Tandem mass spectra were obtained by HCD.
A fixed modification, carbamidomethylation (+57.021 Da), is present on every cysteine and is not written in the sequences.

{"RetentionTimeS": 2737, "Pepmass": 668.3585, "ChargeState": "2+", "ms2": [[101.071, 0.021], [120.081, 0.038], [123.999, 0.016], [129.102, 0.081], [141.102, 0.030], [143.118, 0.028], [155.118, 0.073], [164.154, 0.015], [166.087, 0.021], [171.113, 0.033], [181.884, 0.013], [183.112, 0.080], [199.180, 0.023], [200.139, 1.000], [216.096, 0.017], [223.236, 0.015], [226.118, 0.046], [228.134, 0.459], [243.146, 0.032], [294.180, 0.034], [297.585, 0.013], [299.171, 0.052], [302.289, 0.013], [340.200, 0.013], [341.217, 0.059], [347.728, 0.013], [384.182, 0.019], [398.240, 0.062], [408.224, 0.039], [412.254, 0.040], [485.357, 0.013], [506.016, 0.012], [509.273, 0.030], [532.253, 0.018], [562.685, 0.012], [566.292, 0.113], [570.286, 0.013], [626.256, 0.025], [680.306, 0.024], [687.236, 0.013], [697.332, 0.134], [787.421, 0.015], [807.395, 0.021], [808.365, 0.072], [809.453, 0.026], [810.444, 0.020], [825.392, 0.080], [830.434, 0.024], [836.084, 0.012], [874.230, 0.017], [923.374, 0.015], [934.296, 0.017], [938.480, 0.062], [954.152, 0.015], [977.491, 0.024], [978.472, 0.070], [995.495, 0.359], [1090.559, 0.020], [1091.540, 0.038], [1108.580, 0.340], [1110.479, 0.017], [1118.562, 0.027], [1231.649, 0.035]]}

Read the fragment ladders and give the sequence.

Taking the precursor at m/z 668.3585 with its charge of 2+, we get a neutral mass of 1334.702 Da.

y-ion ladder, read starting at the C-terminus, from H2O plus a proton (19.018):
y1 166.087: +147.069 = F
y2 294.180: +128.093 = K
y3 408.224: +114.044 = N
y4 509.273: +101.049 = T
y5 566.292: +57.019 = G
y6 697.332: +131.040 = M
y7 825.392: +128.060 = Q
y8 938.480: +113.088 = L/I
y9 995.495: +57.015 = G
y10 1108.580: +113.085 = L/I
Gap from the last y ion to MH+: 227.13 = possibly A + R, or L/I + N, or Q + V

For the b series, read from the N-terminus and start from a proton (1.007):
b2 228.134: +227.127 = possibly A + R, or L/I + N, or Q + V
b3 341.217: +113.083 = L/I
b4 398.240: +57.023 = G

That gives [227.127 Da]LGLQMGTNKF; these steps do not settle the rest. Read L as L or I.

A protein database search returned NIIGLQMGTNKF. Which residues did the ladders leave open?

NI weighs 227.127, for the gap of 227.127.
Calculated mass 1334.702 Da; observed 1334.702 Da.

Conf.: 0.99
Interpreted peaks: {"101.071": "imm(Q)", "120.081": "imm(F)", "143.118": "internal-IG-CO", "166.087": "y1", "171.113": "internal-IG", "200.139": "a2", "216.096": "internal-TN", "228.134": "b2", "243.146": "internal-NK", "294.180": "y2", "299.171": "internal-GLQ", "341.217": "b3", "398.240": "b4", "408.224": "y3", "412.254": "internal-IGLQ", "509.273": "y4", "566.292": "y5", "680.306": "y6-NH3", "697.332": "y6", "808.365": "y7-NH3", "825.392": "y7", "938.480": "y8", "977.491": "y9-H2O", "978.472": "y9-NH3", "995.495": "y9", "1108.580": "y10"}